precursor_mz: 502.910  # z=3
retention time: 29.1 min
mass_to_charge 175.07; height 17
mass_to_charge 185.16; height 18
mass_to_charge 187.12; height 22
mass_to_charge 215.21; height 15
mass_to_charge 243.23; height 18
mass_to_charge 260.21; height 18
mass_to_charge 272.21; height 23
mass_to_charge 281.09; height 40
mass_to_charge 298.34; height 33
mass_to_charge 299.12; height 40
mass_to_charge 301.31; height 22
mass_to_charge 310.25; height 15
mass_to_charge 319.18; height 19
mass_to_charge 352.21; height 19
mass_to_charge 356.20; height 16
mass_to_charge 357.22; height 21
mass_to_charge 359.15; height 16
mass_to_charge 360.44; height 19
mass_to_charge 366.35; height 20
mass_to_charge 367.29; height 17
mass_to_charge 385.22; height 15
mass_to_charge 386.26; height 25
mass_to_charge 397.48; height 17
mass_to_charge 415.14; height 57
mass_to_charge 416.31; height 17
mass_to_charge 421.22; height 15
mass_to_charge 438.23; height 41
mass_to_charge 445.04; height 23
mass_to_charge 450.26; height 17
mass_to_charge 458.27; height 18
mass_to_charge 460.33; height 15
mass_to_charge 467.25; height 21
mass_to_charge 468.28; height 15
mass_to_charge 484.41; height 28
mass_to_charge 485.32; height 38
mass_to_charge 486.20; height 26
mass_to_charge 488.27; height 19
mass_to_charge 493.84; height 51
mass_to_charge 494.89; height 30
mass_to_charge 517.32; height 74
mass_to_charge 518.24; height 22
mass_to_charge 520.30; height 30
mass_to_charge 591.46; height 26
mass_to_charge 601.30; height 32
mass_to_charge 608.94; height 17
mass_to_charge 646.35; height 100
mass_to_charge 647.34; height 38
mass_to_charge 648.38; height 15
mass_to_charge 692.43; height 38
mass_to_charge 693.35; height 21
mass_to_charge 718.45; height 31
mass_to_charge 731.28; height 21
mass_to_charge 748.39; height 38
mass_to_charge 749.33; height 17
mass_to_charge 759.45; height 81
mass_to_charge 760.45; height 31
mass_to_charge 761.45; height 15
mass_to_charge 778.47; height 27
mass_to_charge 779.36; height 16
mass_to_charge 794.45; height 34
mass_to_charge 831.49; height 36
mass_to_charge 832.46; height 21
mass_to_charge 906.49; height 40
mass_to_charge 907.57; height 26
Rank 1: KGDHYFIEMNPR
Probability correct: 99%
Modifications: none
Chemical formula: C67H99N19O19S
Monoisotopic mass: 1505.7085 Da
Backbone bonds with an ion: 8 of 11
Precursor neutral mass: 1505.708 Da
Order not fixed by the main ion series: K1-H4
Annotated peaks:
mass_to_charge 175.07; height 17; assignment y1
mass_to_charge 185.16; height 18; assignment unknown
mass_to_charge 187.12; height 22; assignment unknown
mass_to_charge 215.21; height 15; assignment unknown
mass_to_charge 243.23; height 18; assignment unknown
mass_to_charge 260.21; height 18; assignment unknown
mass_to_charge 272.21; height 23; assignment y2
mass_to_charge 281.09; height 40; assignment unknown
mass_to_charge 298.34; height 33; assignment unknown
mass_to_charge 299.12; height 40; assignment unknown
mass_to_charge 301.31; height 22; assignment b5(2+) or b3
mass_to_charge 310.25; height 15; assignment unknown
mass_to_charge 319.18; height 19; assignment unknown
mass_to_charge 352.21; height 19; assignment unknown
mass_to_charge 356.20; height 16; assignment unknown
mass_to_charge 357.22; height 21; assignment unknown
mass_to_charge 359.15; height 16; assignment unknown
mass_to_charge 360.44; height 19; assignment unknown
mass_to_charge 366.35; height 20; assignment unknown
mass_to_charge 367.29; height 17; assignment unknown
mass_to_charge 385.22; height 15; assignment unknown
mass_to_charge 386.26; height 25; assignment y3
mass_to_charge 397.48; height 17; assignment unknown
mass_to_charge 415.14; height 57; assignment unknown
mass_to_charge 416.31; height 17; assignment unknown
mass_to_charge 421.22; height 15; assignment b4-NH3
mass_to_charge 438.23; height 41; assignment b4
mass_to_charge 445.04; height 23; assignment unknown
mass_to_charge 450.26; height 17; assignment unknown
mass_to_charge 458.27; height 18; assignment unknown
mass_to_charge 460.33; height 15; assignment unknown
mass_to_charge 467.25; height 21; assignment unknown
mass_to_charge 468.28; height 15; assignment unknown
mass_to_charge 484.41; height 28; assignment unknown
mass_to_charge 485.32; height 38; assignment unknown
mass_to_charge 486.20; height 26; assignment unknown
mass_to_charge 488.27; height 19; assignment unknown
mass_to_charge 493.84; height 51; assignment unknown
mass_to_charge 494.89; height 30; assignment unknown
mass_to_charge 517.32; height 74; assignment y4
mass_to_charge 518.24; height 22; assignment y4+i
mass_to_charge 520.30; height 30; assignment unknown
mass_to_charge 591.46; height 26; assignment unknown
mass_to_charge 601.30; height 32; assignment b5
mass_to_charge 608.94; height 17; assignment unknown
mass_to_charge 646.35; height 100; assignment y5
mass_to_charge 647.34; height 38; assignment y5+i
mass_to_charge 648.38; height 15; assignment unknown
mass_to_charge 692.43; height 38; assignment unknown
mass_to_charge 693.35; height 21; assignment unknown
mass_to_charge 718.45; height 31; assignment unknown
mass_to_charge 731.28; height 21; assignment unknown
mass_to_charge 748.39; height 38; assignment b6
mass_to_charge 749.33; height 17; assignment b6+i
mass_to_charge 759.45; height 81; assignment y6
mass_to_charge 760.45; height 31; assignment y6+i
mass_to_charge 761.45; height 15; assignment unknown
mass_to_charge 778.47; height 27; assignment unknown
mass_to_charge 779.36; height 16; assignment unknown
mass_to_charge 794.45; height 34; assignment unknown
mass_to_charge 831.49; height 36; assignment unknown
mass_to_charge 832.46; height 21; assignment unknown
mass_to_charge 906.49; height 40; assignment y7
mass_to_charge 907.57; height 26; assignment y7+i

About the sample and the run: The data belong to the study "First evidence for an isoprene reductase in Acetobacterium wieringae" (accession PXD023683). Proteolytic enzyme: trypsin. Fragment spectra were generated by HCD and measured on Orbitrap Fusion Lumos. Low-resolution MS/MS; allow 0.5 m/z on fragment masses.